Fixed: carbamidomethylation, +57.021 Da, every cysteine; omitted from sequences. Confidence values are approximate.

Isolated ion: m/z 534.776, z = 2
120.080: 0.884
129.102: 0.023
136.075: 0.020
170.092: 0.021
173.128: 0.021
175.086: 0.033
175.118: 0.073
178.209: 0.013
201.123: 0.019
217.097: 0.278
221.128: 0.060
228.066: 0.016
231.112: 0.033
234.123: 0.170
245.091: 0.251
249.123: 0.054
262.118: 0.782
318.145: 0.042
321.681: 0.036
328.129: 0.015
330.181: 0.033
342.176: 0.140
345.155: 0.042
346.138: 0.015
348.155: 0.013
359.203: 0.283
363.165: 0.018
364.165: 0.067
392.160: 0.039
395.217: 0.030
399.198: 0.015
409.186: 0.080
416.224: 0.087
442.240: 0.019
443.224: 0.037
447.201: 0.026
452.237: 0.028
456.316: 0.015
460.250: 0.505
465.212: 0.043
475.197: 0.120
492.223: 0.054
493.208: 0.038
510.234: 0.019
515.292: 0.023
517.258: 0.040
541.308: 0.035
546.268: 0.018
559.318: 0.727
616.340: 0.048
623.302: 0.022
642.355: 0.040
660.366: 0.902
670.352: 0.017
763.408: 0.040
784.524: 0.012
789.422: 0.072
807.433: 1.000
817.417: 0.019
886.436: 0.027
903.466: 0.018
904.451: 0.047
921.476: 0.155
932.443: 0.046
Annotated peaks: y1 +R at 175.12, y3 +PS at 359.20, y4 +T at 460.25, y5 +V at 559.32, y6 +T at 660.37, y7 +F at 807.43, y8 +N at 921.48, b2 +FN at 262.12, b3 +F at 409.19, b4 +T at 510.23, y3-NH3 at 342.18, y4-H2O at 442.24, y4-NH3 at 443.22, y5-H2O at 541.31, y6-H2O at 642.36, y6-H2O²⁺ at 321.68, y7-H2O at 789.42, y7-H2O²⁺ at 395.22, y8-H2O at 903.47, y8-NH3 at 904.45, y8-H2O²⁺ at 452.24, b2-NH3 at 245.09, b3-NH3 at 392.16, b4-H2O at 492.22, b4-NH3 at 493.21, a2 at 234.12, int(TV-CO) at 173.13, int(TV) at 201.12, int(FT-CO) at 221.13, int(FT-H2O) at 231.11, int(FT) at 249.12, int(NFT-H2O) at 345.16, int(NFT) at 363.17, imm F at 120.08
Candidate sequences:
- FNFTVTPSR 0.99
Modifications: none
Chemical formula: C49H73N13O14
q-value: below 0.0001
Neutral mass: 1067.537 Da
Stretches of unproven order: P7-S8

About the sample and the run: The sample originates from Flavobacterium johnsoniae UW101. Conditions of this sample: strain: UW101; extract: SDS-PAGE gel bands, trypsin digest. Digestion was done with trypsin. Note that the instrument was Orbitrap Fusion Lumos.